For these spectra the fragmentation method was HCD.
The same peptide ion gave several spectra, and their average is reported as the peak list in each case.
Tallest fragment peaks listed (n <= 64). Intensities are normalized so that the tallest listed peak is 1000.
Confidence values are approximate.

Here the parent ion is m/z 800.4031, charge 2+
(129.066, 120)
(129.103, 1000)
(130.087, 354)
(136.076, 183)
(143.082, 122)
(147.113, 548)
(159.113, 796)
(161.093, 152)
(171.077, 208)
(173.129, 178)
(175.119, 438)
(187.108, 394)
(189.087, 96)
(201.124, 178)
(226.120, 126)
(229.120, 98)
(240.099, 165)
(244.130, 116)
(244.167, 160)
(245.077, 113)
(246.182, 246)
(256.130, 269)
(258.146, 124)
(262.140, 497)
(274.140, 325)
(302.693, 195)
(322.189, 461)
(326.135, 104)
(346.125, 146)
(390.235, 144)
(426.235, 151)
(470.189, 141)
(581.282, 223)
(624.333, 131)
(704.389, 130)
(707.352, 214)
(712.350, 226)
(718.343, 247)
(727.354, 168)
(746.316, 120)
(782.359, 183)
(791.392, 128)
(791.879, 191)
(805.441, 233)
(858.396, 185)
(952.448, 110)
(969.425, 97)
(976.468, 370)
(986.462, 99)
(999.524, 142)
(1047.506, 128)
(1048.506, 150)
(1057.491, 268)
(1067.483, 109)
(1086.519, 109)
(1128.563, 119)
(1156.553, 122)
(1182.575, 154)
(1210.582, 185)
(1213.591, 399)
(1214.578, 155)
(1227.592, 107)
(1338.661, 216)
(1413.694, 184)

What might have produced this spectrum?
SVSLGVAQPDAYKDK plus a sodium ion in place of a proton (+21.982 Da), site not determined
Chance of being right: 99%

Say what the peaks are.
147.113 = y1; 262.140 = y2; 390.235 = y3; 624.333 = y5; 858.396 = y7; 986.462 = y8; 1057.491 = y9; 1156.553 = y10; 1213.591 = y11; 1413.694 = y13; 707.352 = y13++; 187.108 = b2; 274.140 = b3; 976.468 = b10; 1047.506 = b11; 1210.582 = b12; 1338.661 = b13; 727.354 = b14++; 129.103 = y1-H2O; 130.087 = y1-NH3; 244.130 = y2-H2O; 969.425 = y8-NH3; 256.130 = b3-H2O; 426.235 = b5-H2O; 718.343 = b14-H2O++; 159.113 = a2; 1182.575 = a12; 791.392 = prec-H2O++; 791.879 = prec-NH3++; 173.129 = internal SL-CO; 201.124 = internal SL; 226.120 = internal QP; 258.146 = internal SLG; 136.076 = immonium Y; 1048.506 = b11 iso1; 1214.578 = y11 iso1

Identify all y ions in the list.
y1, y2, y3, y5, y7, y8, y9, y10, y11 and y13.

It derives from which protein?
Uncharacterized protein YggE (yggE, P0ADS6), residues 142 to 156.

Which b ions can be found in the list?
b2, b3, b10, b11, b12, b13 and b14.

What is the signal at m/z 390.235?
The peak at m/z 390.235 is y3: the last 3 residues (KDK), charge 1+.